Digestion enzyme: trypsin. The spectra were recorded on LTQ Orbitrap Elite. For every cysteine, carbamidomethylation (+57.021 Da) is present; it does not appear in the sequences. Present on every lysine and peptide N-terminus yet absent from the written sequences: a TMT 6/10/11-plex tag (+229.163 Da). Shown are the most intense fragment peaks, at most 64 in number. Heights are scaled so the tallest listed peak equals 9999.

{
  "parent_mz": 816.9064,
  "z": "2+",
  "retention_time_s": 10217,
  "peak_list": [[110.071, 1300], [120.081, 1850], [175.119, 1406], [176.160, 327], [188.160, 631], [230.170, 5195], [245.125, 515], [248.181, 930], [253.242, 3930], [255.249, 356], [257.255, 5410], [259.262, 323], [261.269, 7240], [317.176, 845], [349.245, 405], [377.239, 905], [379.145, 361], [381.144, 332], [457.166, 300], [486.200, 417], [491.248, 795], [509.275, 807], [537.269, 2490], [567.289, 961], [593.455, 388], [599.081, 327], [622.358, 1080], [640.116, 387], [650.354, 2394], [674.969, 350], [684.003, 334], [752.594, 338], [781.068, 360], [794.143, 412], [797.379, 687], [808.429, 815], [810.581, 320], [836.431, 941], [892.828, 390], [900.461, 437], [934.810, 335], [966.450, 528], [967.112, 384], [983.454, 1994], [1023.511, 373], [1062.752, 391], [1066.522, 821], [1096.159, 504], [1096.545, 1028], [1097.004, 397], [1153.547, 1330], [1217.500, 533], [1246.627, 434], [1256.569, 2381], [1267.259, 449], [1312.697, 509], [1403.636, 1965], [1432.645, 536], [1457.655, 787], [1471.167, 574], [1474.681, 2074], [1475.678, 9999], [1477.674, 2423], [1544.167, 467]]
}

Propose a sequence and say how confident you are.
FCIWTESAFSR (almost certain)

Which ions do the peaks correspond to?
[(120.081, "immonium F"), (175.119, "y1"), (230.170, "intact tag"), (245.125, "y2-NH3"), (349.245, "a1"), (377.239, "b1"), (509.275, "a2"), (537.269, "b2"), (567.289, "y5"), (622.358, "a3"), (650.354, "b3"), (797.379, "y7"), (836.431, "b4"), (983.454, "y8"), (1066.522, "b6"), (1096.545, "y9"), (1153.547, "b7"), (1256.569, "y10")]

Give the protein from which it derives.
Large subunit ribosomal protein L4e (MGAL_10B017633, A0A8B6BT14), residues 617 to 627.

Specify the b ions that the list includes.
b1, b2, b3, b4, b6 and b7.